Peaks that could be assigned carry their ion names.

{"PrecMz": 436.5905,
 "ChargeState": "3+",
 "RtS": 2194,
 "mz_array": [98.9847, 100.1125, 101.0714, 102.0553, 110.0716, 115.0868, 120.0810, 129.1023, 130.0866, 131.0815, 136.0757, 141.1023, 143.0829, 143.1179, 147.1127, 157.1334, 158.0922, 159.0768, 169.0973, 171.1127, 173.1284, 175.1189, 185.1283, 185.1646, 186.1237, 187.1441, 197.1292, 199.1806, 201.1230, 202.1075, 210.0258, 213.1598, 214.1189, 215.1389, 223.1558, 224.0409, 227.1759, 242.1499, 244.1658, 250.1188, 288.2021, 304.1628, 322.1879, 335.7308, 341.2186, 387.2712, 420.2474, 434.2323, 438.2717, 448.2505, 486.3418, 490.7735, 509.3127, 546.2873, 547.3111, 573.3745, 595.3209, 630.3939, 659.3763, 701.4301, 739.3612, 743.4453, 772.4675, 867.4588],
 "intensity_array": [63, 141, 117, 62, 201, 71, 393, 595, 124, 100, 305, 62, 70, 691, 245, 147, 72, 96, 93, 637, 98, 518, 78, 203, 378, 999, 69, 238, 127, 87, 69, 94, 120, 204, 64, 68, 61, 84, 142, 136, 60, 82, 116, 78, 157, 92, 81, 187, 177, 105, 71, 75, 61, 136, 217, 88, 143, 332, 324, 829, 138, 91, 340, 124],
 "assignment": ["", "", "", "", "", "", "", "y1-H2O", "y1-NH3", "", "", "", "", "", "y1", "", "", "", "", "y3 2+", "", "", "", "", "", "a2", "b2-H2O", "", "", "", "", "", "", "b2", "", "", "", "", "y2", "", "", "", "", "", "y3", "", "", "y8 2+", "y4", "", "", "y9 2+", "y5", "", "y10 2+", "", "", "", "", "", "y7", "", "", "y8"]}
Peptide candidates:
  TILLKDDAPPPK (99%)
PTMs: none
Calculated monoisotopic mass: 1306.7497 Da
Mass error: +0.0 ppm
Taxon: Ectocarpus siliculosus
Precursor neutral mass: 1306.750 Da
Probable second peptide in the scan: VAAGSVVLR (2+), giving 175.12 = y1; 242.15 = b3; 288.20 = y2; 387.27 = y3; 486.34 = y4; 573.37 = y5; 630.39 = y6; 701.43 = y7; 772.47 = y8

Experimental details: Species of origin: Ectocarpus siliculosus. The sample: strain: Ec32; material: histones from isolated nuclei; extract: acid-extracted histones, SDS-PAGE gel band, protease digest. Cleaved with trypsin. Instrument: Q Exactive HF-X, HCD.